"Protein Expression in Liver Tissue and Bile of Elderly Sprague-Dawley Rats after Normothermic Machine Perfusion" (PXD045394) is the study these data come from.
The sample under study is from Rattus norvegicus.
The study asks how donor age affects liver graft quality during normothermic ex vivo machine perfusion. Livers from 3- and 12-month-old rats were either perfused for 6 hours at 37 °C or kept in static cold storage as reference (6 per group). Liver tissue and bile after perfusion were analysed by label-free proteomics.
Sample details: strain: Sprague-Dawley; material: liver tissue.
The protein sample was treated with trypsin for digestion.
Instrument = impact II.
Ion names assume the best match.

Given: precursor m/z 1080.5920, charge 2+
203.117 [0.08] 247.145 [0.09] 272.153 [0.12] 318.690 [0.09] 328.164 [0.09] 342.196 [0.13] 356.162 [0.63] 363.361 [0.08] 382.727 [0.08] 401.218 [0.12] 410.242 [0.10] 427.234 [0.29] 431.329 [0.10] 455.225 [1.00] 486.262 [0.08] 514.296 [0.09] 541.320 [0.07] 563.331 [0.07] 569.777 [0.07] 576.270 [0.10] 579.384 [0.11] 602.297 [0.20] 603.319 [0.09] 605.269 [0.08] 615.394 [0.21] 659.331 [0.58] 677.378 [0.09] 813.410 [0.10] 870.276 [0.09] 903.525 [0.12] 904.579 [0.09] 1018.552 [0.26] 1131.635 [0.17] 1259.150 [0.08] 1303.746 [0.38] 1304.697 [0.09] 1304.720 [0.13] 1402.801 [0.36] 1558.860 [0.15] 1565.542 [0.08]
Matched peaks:
y(5): 563.331
y(6): 677.378
y(8): 903.525
y(9): 1018.552
y(10): 1131.635
y(12): 1303.746
y(13): 1402.801
y(15): 1558.860
b(3): 356.162
b(4): 455.225
b(5): 602.297
b(6): 659.331
a(3): 328.164
a(4): 427.234
Proposed sequence: [-17.0265]-QLMVFGVVTAIDLLNFVAAR, 0.99
Modifications: cyclisation to pyroglutamate on the N-terminus; Bonds covered: 11 of 19; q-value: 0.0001; Organism: Rattus norvegicus; Observed mass: 2159.169 Da